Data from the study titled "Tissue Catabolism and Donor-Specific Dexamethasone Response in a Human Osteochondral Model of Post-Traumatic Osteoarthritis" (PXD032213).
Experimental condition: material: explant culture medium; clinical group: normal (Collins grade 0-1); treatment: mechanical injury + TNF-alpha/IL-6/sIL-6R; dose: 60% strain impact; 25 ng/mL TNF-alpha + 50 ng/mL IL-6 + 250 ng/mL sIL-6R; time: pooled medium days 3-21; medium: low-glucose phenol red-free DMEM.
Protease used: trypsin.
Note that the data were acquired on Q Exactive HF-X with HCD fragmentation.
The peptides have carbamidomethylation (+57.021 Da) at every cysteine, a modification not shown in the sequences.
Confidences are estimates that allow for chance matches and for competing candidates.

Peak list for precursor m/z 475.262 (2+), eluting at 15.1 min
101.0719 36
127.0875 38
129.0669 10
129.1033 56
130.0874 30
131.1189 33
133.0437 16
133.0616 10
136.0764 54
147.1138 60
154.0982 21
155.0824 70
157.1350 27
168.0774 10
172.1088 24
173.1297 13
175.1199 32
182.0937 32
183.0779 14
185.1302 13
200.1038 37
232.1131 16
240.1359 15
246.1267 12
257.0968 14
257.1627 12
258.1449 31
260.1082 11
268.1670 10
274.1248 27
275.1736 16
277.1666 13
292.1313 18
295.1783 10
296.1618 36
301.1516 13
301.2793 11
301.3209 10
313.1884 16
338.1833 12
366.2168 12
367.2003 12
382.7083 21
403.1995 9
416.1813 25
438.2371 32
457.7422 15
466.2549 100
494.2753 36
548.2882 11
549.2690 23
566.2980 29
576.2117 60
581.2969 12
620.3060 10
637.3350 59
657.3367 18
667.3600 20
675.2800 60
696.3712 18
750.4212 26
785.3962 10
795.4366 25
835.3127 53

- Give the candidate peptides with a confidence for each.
  1. QALAQYQK (confident, 99%)

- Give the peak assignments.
  m/z 101.0719: a(1)
m/z 129.1033: y(1)-H2O
m/z 130.0874: y(1)-NH3
m/z 136.0764: imm(Y)
m/z 147.1138: y(1)
m/z 157.1350: internal AL-CO
m/z 172.1088: a(2)
m/z 182.0937: b(2)-H2O
m/z 183.0779: b(2)-NH3
m/z 185.1302: internal AL
m/z 200.1038: b(2)
m/z 257.1627: y(2)-H2O
m/z 258.1449: y(2)-NH3
m/z 275.1736: y(2)
m/z 292.1313: internal QY
m/z 295.1783: b(3)-H2O
m/z 296.1618: b(3)-NH3
m/z 313.1884: b(3)
m/z 366.2168: b(4)-H2O
m/z 367.2003: b(4)-NH3
m/z 438.2371: y(3)
m/z 466.2549: p-H2O++
m/z 494.2753: b(5)-H2O
m/z 548.2882: y(4)-H2O
m/z 549.2690: y(4)-NH3
m/z 566.2980: y(4)
m/z 620.3060: y(5)-NH3
m/z 637.3350: y(5)
m/z 657.3367: b(6)-H2O
m/z 750.4212: y(6)
m/z 785.3962: b(7)-H2O

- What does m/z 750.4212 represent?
  What appears at m/z 750.4212 is y(6), namely the last 6 residues (LAQYQK), charge 1+.